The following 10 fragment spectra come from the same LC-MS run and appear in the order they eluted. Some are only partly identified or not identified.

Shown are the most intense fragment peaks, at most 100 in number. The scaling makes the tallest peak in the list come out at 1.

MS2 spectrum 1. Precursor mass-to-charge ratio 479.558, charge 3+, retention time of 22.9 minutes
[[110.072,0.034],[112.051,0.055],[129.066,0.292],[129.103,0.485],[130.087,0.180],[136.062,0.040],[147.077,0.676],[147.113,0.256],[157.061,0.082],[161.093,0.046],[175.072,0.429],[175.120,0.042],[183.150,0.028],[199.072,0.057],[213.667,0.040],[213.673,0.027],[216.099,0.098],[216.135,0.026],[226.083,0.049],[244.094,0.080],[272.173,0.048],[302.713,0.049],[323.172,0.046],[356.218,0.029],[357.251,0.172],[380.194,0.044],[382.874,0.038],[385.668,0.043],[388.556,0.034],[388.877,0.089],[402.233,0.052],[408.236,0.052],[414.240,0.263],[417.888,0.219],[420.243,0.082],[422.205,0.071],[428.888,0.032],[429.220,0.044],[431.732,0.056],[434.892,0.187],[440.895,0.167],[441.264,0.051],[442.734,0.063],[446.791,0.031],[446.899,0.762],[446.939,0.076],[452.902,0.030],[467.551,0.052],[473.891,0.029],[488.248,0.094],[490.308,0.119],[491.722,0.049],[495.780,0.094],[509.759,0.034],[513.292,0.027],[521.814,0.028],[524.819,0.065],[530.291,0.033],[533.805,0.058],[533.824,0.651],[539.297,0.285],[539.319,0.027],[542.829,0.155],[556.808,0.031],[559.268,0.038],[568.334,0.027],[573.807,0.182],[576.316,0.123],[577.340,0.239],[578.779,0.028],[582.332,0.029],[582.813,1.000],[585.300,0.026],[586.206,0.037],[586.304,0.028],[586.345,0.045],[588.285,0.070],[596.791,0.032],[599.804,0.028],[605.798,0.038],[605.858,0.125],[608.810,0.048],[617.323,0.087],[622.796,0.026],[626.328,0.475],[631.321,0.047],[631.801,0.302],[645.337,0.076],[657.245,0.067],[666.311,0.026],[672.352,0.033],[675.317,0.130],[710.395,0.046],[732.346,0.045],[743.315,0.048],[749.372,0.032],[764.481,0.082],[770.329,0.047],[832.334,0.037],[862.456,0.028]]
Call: SSSSKLS[Phospho]RS[Phospho]PLK, probability 0.99
PTMs: phosphorylation on S7 and phosphorylation on S9
Molecular formula: C53H99N17O25P2
Taxon: Homo sapiens
Residues the ladder does not order: S4-S9, P10-L11
Interpreted peaks: 582.813 is y10-H3PO4²⁺, 446.899 is prec-H3PO4³⁺, 147.077 is a2, 129.103 is y1-H2O, 626.328 is y11-H3PO4²⁺, 175.072 is b2, 631.801 is y10²⁺, 539.297 is y9-H3PO4²⁺, 147.113 is y1, 130.087 is y1-NH3, 357.251 is y3, 675.317 is y11²⁺, 495.780 is y8-H3PO4²⁺, 157.061 is b2-H2O, 244.094 is b3-H2O, 588.285 is y9²⁺, 431.732 is y7-H3PO4²⁺, 491.722 is b9-H3PO4²⁺, 749.372 is y6-H3PO4, 596.791 is b11-H3PO4²⁺, 862.456 is y7-H3PO4, 666.311 is y11-H2O²⁺, 622.796 is y10-H2O²⁺, 216.135 is int. SK

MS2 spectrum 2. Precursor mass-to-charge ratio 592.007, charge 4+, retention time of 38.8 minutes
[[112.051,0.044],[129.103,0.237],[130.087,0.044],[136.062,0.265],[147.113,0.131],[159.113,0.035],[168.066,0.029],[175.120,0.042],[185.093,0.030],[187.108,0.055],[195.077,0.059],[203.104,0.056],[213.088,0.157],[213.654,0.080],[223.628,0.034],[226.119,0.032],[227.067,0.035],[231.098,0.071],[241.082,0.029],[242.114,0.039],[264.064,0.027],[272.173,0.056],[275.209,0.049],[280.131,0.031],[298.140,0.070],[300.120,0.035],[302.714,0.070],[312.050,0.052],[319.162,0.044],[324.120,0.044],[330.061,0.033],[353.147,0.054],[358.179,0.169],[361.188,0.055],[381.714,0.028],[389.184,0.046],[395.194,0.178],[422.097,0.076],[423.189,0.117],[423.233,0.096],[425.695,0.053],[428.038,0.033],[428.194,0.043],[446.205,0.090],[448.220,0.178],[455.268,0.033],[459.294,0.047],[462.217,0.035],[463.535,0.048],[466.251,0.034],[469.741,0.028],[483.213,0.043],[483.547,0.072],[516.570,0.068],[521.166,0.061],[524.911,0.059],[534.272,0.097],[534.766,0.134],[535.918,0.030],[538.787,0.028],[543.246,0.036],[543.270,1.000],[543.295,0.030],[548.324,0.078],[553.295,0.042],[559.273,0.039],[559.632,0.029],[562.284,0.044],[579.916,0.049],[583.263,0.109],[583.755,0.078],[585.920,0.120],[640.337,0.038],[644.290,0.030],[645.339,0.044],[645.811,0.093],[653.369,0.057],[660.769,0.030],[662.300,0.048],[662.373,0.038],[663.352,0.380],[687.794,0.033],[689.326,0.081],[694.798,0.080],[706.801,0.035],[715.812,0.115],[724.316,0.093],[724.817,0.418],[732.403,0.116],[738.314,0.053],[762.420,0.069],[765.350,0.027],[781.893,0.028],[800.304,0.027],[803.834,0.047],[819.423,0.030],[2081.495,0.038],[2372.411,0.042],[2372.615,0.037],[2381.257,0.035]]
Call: TESVTSGPMSPEGS[Phospho]PSKS[Phospho]PSKK, probability 0.60; or TESVTSGPMSPEGS[Phospho]PS[Phospho]KSPSKK, probability 0.30
Localization is not certain.
Taxon: Homo sapiens
Interpreted peaks, taking the likeliest candidate: 129.103 is y1-H2O, 213.088 is b2-H2O, 147.113 is y1, 645.811 is y12-H3PO4²⁺, 689.326 is y13-H3PO4²⁺, 694.798 is y12²⁺, 231.098 is b2, 203.104 is a2, 738.314 is y13²⁺, 275.209 is y2, 662.300 is b7, 463.535 is y12³⁺, 459.294 is y4, 803.834 is y14²⁺, 130.087 is y1-NH3, 300.120 is b3-H2O, 644.290 is b7-H2O, 469.741 is y8²⁺

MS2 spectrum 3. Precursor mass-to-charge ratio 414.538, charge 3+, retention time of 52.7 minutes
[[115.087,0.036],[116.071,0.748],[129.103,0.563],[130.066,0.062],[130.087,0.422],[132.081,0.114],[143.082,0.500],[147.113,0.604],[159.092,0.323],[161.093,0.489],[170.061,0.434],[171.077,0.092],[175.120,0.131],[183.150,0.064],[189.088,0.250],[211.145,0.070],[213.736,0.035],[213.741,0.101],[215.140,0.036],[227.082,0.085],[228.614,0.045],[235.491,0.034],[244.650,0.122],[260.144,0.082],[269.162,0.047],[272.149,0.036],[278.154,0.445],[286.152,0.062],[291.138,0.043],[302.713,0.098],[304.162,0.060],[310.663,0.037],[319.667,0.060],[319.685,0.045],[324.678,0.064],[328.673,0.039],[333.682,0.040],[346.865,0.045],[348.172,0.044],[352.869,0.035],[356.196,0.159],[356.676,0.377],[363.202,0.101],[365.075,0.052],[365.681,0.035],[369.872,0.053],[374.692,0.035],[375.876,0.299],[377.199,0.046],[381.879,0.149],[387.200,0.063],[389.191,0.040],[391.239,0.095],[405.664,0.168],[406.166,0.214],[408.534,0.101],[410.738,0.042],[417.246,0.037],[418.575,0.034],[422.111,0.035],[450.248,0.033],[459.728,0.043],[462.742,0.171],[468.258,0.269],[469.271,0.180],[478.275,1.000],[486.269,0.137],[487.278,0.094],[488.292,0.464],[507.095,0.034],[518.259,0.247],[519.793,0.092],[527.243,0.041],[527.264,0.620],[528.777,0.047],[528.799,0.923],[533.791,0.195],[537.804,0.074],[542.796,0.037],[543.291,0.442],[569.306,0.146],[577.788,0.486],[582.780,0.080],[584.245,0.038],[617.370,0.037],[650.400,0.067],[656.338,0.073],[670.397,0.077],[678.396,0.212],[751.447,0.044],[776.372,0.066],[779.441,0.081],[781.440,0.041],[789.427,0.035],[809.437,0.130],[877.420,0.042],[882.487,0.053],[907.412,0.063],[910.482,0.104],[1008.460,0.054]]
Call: STERLS[Phospho]PLMK, probability 0.99
PTMs: phosphorylation on S6
Molecular formula: C49H89N14O19PS
Taxon: Homo sapiens
Residues the ladder does not order: R4-S6
Interpreted peaks: 478.275 is y8-H3PO4²⁺, 528.799 is y9-H3PO4²⁺, 527.264 is y8²⁺, 147.113 is y1, 129.103 is y1-H2O, 161.093 is a2, 577.788 is y9²⁺, 488.292 is y4, 278.154 is y2, 130.087 is y1-NH3, 189.088 is b2, 518.259 is y8-H2O²⁺, 462.742 is y7²⁺, 381.879 is prec-H3PO4³⁺, 569.306 is b5-H2O, 244.650 is y4²⁺, 408.534 is prec-H2O³⁺, 391.239 is y3, 171.077 is b2-H2O, 260.144 is y2-H2O, 670.397 is y6-H3PO4, 656.338 is b6-H3PO4, 211.145 is int. PL, 183.150 is int. PL-CO, 387.200 is int. TER, 286.152 is int. ER, 377.199 is b7-H3PO4²⁺, 228.614 is b4-H2O²⁺, 328.673 is b6-H3PO4²⁺

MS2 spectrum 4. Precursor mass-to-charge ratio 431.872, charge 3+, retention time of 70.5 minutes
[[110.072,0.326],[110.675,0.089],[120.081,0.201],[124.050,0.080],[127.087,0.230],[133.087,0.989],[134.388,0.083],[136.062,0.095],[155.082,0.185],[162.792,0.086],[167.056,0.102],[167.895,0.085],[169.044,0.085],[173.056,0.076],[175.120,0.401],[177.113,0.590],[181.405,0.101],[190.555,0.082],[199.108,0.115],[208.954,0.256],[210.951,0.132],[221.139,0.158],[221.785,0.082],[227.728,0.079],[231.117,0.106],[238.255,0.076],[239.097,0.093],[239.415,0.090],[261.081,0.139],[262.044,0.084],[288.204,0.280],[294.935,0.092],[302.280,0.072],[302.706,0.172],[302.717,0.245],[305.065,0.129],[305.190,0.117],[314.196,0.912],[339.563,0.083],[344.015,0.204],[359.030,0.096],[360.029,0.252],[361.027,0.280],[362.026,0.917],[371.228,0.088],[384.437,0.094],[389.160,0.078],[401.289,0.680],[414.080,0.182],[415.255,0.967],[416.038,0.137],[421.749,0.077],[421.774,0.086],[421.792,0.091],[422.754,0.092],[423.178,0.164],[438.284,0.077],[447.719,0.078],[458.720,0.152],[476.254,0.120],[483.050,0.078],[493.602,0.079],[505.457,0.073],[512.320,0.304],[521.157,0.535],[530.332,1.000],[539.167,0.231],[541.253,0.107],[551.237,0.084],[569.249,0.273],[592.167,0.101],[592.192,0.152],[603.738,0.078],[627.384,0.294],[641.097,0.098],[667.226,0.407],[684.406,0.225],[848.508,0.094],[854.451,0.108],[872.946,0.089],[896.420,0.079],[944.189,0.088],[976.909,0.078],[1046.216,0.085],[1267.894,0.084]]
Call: HS[Phospho]FSAGPELLR, probability 0.99
PTMs: phosphorylation on S2
Molecular formula: C54H85N16O19P
Taxon: Homo sapiens
Residues the ladder does not order: H1-S2, F3-S4
Interpreted peaks: 530.332 is y4, 314.196 is y5²⁺, 401.289 is y3, 521.157 is b4-H2O, 667.226 is b6, 175.120 is y1, 110.072 is imm(H), 512.320 is y4-H2O, 627.384 is y5, 288.204 is y2, 569.249 is b6-H3PO4, 539.167 is b4, 684.406 is y6, 120.081 is imm(F), 592.192 is b5-H2O, 261.081 is b4-H2O²⁺, 305.065 is b2, 305.190 is y5-H2O²⁺

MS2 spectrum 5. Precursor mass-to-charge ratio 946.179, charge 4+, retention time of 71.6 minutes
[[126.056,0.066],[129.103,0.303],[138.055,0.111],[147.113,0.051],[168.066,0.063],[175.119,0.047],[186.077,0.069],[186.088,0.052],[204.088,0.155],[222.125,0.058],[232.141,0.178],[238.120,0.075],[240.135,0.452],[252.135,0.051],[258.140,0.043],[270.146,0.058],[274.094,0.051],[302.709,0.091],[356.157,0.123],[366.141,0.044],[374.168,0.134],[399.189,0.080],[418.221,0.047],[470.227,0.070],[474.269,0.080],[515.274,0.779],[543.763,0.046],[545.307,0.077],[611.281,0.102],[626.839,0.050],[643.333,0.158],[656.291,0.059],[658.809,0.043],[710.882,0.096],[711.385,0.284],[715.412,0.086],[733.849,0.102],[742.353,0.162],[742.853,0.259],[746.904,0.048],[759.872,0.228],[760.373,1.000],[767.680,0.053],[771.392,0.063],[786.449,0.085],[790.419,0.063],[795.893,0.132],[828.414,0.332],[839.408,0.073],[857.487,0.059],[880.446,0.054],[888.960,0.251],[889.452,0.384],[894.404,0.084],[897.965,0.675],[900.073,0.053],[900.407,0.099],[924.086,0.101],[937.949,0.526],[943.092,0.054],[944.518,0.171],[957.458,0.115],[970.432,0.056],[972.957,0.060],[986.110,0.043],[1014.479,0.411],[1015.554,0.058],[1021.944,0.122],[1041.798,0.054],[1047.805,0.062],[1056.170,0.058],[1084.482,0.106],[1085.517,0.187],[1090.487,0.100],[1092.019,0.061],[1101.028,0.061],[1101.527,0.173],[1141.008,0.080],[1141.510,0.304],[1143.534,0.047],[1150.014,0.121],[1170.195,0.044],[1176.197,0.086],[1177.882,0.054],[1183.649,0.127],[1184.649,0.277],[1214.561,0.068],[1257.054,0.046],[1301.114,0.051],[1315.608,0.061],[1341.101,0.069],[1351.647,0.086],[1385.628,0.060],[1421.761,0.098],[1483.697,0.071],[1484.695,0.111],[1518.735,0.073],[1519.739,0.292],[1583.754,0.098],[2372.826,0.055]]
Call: EKPTDTEGLEGS[Phospho]PEKHEPSAVPATEAGEGQQPWGR, probability 0.40; or EKPTDT[Phospho]EGLEGSPEKHEPSAVPATEAGEGQQPWGR, probability 0.25; or EKPT[Phospho]DTEGLEGSPEKHEPSAVPATEAGEGQQPWGR, probability 0.15; or EKPTDTEGLEGSPEKHEPS[Phospho]AVPATEAGEGQQPWGR, probability 0.05
Localization is not certain.
Taxon: Homo sapiens
Interpreted peaks, taking the likeliest candidate: 515.274 is y4, 240.135 is b2-H2O, 1014.479 is y9, 828.414 is y7, 1141.510 is b21-NH3²⁺, 742.853 is y14²⁺ isotope, 1085.517 is y10, 232.141 is y2, 742.353 is y14²⁺, 643.333 is y5, 1150.014 is b21²⁺, 957.458 is y8, 1484.695 is y14 isotope, 1141.008 is b21-H2O²⁺, 399.189 is int. PATE, 1483.697 is y14, 470.227 is y8-H2O²⁺, 1214.561 is y11, 771.392 is y6, 1101.028 is b21-H3PO4²⁺, 1315.608 is y12, 270.146 is int. PAT, 252.135 is int. PAT-H2O, 175.119 is y1, 418.221 is y3

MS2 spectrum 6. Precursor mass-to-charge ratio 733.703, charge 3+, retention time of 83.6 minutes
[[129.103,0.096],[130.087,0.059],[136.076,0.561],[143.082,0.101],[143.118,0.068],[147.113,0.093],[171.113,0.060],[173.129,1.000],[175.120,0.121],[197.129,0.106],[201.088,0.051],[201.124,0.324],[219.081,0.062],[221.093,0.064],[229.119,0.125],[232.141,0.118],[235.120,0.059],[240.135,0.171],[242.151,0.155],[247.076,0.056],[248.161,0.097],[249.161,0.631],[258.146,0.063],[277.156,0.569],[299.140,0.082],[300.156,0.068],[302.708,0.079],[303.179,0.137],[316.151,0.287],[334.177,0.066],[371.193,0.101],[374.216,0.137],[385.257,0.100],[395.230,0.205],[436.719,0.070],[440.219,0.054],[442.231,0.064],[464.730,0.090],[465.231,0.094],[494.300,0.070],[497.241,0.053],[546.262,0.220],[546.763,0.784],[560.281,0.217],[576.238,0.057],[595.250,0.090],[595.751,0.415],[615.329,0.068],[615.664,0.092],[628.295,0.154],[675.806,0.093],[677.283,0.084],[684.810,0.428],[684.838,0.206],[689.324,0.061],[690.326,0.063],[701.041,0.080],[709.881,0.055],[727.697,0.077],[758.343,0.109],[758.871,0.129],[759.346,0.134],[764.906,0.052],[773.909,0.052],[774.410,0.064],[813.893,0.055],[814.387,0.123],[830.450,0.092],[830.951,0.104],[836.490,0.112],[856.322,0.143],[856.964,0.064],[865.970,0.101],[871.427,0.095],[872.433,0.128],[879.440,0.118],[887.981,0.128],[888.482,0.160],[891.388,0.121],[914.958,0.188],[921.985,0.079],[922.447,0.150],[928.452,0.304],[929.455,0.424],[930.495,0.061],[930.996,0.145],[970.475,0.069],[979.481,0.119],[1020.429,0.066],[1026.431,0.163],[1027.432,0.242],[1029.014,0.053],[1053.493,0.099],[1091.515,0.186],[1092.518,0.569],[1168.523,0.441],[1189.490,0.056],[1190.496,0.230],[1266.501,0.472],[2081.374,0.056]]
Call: AAVEALQSQALHATS[Phospho]QQPLR, probability 0.60; or AAVEALQSQALHAT[Phospho]SQQPLR, probability 0.30
Localization is not certain.
Taxon: Homo sapiens
Interpreted peaks, taking the likeliest candidate: 914.958 is y16²⁺, 242.151 is b3, 758.871 is y13²⁺, 814.387 is y14-NH3²⁺, 175.120 is y1, 979.481 is y17²⁺, 879.440 is y15²⁺, 830.951 is y15-H3PO4²⁺ isotope, 143.082 is b2, 371.193 is b4, 865.970 is y16-H3PO4²⁺, 385.257 is y3, 830.450 is y15-H3PO4²⁺, 701.041 is prec-H3PO4³⁺, 727.697 is prec-H2O³⁺, 970.475 is y17-H2O²⁺, 774.410 is y14-H3PO4²⁺ isotope, 442.231 is b5, 930.495 is y17-H3PO4²⁺, 813.893 is y14-H2O²⁺, 709.881 is y13-H3PO4²⁺, 1029.014 is y18²⁺, 773.909 is y14-H3PO4²⁺

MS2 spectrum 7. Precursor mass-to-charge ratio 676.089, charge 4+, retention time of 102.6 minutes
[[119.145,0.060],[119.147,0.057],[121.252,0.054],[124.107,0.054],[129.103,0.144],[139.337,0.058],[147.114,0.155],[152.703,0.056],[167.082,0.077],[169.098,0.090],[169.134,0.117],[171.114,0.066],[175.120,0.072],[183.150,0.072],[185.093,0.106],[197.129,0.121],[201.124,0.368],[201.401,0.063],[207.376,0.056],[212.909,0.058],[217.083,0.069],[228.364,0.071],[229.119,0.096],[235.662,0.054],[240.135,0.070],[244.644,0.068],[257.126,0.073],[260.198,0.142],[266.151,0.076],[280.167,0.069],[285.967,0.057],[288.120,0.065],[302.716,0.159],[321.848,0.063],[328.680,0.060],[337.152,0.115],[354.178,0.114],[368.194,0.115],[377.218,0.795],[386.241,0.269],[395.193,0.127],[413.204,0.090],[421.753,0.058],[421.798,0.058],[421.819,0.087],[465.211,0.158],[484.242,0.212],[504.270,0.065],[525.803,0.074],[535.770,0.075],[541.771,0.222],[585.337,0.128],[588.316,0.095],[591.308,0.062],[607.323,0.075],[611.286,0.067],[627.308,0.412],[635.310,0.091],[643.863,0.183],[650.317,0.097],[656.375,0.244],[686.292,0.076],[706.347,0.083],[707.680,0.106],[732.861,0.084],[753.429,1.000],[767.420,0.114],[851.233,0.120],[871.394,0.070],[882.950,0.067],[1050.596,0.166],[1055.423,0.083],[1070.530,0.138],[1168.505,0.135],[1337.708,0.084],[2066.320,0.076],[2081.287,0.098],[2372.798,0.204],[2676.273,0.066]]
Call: EPQQPPS[Phospho]PGGLPVSEAPSLPAAQPAAK, probability 0.90
PTMs: phosphorylation on S7
Molecular formula: C116H186N31O41P
Taxon: Homo sapiens
Residues the ladder does not order: E1-G10, P12-V13, S14-A16, P17-L19, A22-Q23, P24-A26
Interpreted peaks: 753.429 is y8, 377.218 is y8²⁺, 201.124 is y2-NH3, 386.241 is y4, 656.375 is y7, 484.242 is int. PVSEA, 1050.596 is y11, 465.211 is b4-H2O, 147.114 is y1, 129.103 is y1-H2O, 1070.530 is b11-H3PO4, 1168.505 is b11, 585.337 is y6, 197.129 is int. PV, 169.134 is int. PV-CO, 368.194 is int. PAAQ, 337.152 is b3-H2O, 354.178 is int. PQQ, 767.420 is y16²⁺, 185.093 is int. PS, 413.204 is int. PVSE, 169.098 is int. AP, 1337.708 is y14, 1055.423 is b10, 167.082 is int. PS-H2O, 525.803 is y11²⁺, 257.126 is int. QQ, 240.135 is int. PAA, 217.083 is int. SE, 171.114 is int. GL, 288.120 is int. SEA

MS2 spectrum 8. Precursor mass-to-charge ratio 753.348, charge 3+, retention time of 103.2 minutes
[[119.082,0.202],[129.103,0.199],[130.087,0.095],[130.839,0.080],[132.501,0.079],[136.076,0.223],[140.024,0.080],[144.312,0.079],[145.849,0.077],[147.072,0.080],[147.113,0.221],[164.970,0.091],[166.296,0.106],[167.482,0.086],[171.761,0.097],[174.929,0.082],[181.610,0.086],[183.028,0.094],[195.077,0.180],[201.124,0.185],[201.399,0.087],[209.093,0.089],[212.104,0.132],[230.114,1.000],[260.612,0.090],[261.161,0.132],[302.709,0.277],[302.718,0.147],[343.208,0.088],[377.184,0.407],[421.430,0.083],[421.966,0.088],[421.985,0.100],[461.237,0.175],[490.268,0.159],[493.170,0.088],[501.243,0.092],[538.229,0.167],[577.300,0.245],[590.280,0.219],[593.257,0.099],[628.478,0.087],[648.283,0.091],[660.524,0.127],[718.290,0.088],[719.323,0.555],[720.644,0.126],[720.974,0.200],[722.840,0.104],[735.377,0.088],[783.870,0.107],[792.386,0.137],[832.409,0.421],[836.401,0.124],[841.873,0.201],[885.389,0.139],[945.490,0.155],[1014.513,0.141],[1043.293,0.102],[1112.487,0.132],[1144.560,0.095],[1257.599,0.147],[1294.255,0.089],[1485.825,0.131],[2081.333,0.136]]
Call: TQFLSPTQNES[Phospho]LLEENAEK, probability 0.99
PTMs: phosphorylation on S11
Molecular formula: C93H149N24O39P
Taxon: Homo sapiens
Residues the ladder does not order: T1-Q2, P6-E10, N16-E18
Interpreted peaks: 230.114 is b2, 719.323 is y6, 832.409 is y7, 377.184 is b3, 577.300 is b5, 147.113 is y1, 590.280 is y5, 129.103 is y1-H2O, 201.124 is int. LS, 461.237 is y4, 490.268 is b4, 945.490 is y8, 1257.599 is y11-H3PO4, 1014.513 is y9-H3PO4, 792.386 is y14-H3PO4²⁺, 212.104 is b2-H2O, 261.161 is int. FL, 1112.487 is y9, 130.087 is y1-NH3

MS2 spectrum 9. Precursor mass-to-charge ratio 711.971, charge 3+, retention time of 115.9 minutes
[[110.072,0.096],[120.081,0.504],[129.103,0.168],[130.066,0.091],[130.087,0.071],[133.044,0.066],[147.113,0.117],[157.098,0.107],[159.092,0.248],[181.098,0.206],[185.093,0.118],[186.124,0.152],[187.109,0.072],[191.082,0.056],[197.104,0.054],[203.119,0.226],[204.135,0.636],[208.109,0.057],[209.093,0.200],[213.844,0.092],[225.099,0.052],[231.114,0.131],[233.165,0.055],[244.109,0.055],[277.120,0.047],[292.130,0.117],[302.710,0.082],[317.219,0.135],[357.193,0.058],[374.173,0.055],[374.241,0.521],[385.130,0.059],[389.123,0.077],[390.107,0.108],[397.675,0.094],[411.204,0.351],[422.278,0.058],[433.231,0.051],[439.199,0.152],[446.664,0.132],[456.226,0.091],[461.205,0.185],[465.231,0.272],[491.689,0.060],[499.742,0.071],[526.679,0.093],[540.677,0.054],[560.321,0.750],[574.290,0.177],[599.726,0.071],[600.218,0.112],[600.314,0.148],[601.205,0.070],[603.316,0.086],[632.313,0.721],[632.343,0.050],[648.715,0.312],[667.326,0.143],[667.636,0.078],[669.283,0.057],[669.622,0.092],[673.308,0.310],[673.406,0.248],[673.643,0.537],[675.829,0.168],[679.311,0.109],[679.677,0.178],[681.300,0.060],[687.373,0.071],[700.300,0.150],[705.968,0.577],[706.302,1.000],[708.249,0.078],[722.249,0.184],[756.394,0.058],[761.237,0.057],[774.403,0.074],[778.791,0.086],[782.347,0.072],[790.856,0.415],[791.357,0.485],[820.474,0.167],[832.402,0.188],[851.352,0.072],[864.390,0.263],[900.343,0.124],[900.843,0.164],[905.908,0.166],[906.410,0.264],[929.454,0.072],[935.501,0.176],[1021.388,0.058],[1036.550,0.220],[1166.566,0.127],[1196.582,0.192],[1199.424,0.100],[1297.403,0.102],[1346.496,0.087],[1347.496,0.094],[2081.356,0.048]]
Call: QPT[Phospho]FC[Carbamidomethyl]SHC[Carbamidomethyl]TDFIWGIGK, probability 0.99
PTMs: phosphorylation on T3, carbamidomethylation on C5 and carbamidomethylation on C8
Molecular formula: C92H133N24O29PS2
Taxon: Homo sapiens
Residues the ladder does not order: P2-T3, C5-S6
Interpreted peaks: 706.302 is prec-NH3³⁺, 560.321 is y5, 204.135 is y2, 705.968 is prec-H2O³⁺, 374.241 is y4, 120.081 is imm(F), 791.357 is y13²⁺ isotope, 790.856 is y13²⁺, 648.715 is b10-H2O²⁺, 906.410 is y15-H3PO4²⁺ isotope, 864.390 is y14²⁺, 159.092 is imm(W), 673.406 is y6, 1036.550 is y9, 209.093 is b2-NH3, 1196.582 is y10, 722.249 is b11-H2O²⁺, 935.501 is y8, 129.103 is y1-H2O, 820.474 is y7, 905.908 is y15-H3PO4²⁺, 900.843 is b14-H2O²⁺ isotope, 186.124 is y2-H2O, 667.326 is y11²⁺, 317.219 is y3, 900.343 is b14-H2O²⁺, 147.113 is y1, 679.311 is prec-H3PO4³⁺, 390.107 is b3-NH3, 1297.403 is b10-NH3, 110.072 is imm(H), 669.622 is y16³⁺ isotope, 456.226 is b4-H3PO4, 778.791 is b12-H2O²⁺, 389.123 is b3-H2O, 187.109 is y2-NH3, 782.347 is y13-NH3²⁺, 130.087 is y1-NH3, 133.044 is imm(C(cam)), 385.130 is int. C[Carbamidomethyl]SH, 357.193 is int. IWG, 669.283 is y16³⁺, 208.109 is b2-H2O, 244.109 is int. WG, 540.677 is b8-H2O²⁺, 197.104 is int. SH-CO, 225.099 is int. SH

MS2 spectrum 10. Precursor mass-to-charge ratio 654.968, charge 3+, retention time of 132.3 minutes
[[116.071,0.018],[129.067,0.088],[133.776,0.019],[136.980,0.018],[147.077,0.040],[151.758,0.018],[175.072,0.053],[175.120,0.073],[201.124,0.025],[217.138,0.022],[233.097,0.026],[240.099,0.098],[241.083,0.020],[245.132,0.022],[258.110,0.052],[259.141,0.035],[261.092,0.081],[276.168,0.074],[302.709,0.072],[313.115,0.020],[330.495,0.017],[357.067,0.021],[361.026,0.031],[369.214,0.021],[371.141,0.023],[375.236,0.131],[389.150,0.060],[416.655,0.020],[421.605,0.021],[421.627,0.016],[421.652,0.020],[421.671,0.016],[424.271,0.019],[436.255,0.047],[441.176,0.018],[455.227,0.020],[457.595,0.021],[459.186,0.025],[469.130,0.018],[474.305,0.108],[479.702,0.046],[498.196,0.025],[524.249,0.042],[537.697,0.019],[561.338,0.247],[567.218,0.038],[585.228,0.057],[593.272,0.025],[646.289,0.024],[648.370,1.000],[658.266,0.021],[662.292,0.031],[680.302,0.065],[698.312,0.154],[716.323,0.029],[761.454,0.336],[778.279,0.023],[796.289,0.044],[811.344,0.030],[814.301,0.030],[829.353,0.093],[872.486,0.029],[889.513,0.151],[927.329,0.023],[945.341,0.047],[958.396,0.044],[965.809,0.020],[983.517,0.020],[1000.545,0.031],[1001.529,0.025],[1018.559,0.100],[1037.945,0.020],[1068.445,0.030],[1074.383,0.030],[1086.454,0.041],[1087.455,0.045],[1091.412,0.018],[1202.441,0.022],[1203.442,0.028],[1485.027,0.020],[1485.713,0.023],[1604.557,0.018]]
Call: SSSS[Phospho]QGSLMEQISSVVTR, probability 0.45; or SSS[Phospho]SQGSLMEQISSVVTR, probability 0.30; or SSSSQGS[Phospho]LMEQISSVVTR, probability 0.20
Localization is not certain.
Taxon: Homo sapiens
Interpreted peaks, taking the likeliest candidate: 648.370 is y6, 761.454 is y7, 561.338 is y5, 889.513 is y8, 375.236 is y3, 474.305 is y4, 1018.559 is y9, 240.099 is int. EQ-H2O, 261.092 is int. ME, 276.168 is y2, 175.120 is y1, 389.150 is int. MEQ, 175.072 is b2, 258.110 is int. EQ, 436.255 is y8-H2O²⁺, 945.341 is b9, 796.289 is b8-H2O, 147.077 is a2, 259.141 is y2-NH3, 1000.545 is y9-H2O, 814.301 is b8, 1074.383 is b10, 872.486 is y8-NH3, 716.323 is b8-H3PO4, 1203.442 is b11 isotope, 233.097 is int. ME-CO, 201.124 is int. SL, 1001.529 is y9-NH3, 459.186 is b5-H3PO4, 927.329 is b9-H2O, 371.141 is int. MEQ-H2O, 245.132 is int. LM, 217.138 is int. LM-CO, 1202.441 is b11

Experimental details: Species of origin: Homo sapiens. Recorded for this sample: material: brain tissue, perirhinal cortex; clinical group: Alzheimer's disease (Braak stage III-IV); extract: Fe(III)-IMAC phosphopeptide enrichment. Proteins were proteolysed with trypsin. Setup: Q Exactive HF, HCD.